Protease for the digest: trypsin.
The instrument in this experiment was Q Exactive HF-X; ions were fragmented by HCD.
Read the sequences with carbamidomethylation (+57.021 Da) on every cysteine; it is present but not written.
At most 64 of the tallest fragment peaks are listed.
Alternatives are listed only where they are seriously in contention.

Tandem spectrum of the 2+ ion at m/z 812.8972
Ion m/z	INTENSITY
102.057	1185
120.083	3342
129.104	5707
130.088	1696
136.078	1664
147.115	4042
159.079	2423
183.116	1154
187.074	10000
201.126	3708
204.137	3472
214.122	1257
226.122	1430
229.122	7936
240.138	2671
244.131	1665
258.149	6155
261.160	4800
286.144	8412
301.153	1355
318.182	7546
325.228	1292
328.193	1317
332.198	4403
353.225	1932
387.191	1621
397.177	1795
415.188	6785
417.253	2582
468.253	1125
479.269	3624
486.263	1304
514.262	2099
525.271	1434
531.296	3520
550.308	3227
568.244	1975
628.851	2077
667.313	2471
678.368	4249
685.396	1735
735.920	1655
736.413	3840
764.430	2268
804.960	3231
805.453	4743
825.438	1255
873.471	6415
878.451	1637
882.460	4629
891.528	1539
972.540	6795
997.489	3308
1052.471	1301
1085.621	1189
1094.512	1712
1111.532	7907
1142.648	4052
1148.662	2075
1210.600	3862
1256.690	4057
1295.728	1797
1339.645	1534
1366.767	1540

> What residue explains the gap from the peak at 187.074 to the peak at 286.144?
The residue mass of valine (V) is 99.068, which matches the gap of 99.070.

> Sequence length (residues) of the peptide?
15 residues in total.

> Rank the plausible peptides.
GEVEVNDGFFNVNGK
Reliability: 99%

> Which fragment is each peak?
147.115 -> y1; 204.137 -> y2; 318.182 -> y3; 417.253 -> y4; 531.296 -> y5; 678.368 -> y6; 825.438 -> y7; 882.460 -> y8; 997.489 -> y9; 1111.532 -> y10; 1210.600 -> y11; 1339.645 -> y12; 187.074 -> b2; 286.144 -> b3; 415.188 -> b4; 514.262 -> b5; 129.104 -> y1-H2O; 130.088 -> y1-NH3; 301.153 -> y3-NH3; 397.177 -> b4-H2O; 159.079 -> a2; 258.149 -> a3; 387.191 -> a4; 486.263 -> a5; 201.126 -> int(EV-CO); 214.122 -> int(VN); 229.122 -> int(EV); 328.193 -> int(VEV); 102.057 -> immonium E; 120.083 -> immonium F

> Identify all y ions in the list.
y1, y2, y3, y4, y5, y6, y7, y8, y9, y10, y11 and y12.

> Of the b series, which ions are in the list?
b2, b3, b4 and b5.

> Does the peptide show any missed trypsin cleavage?
There are none.

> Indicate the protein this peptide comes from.
Glyceraldehyde-3-phosphate dehydrogenase (gap, A0A1D2K175, Brochothrix thermosphacta), residues 56 to 70; it is shared, with other genes numbering 1.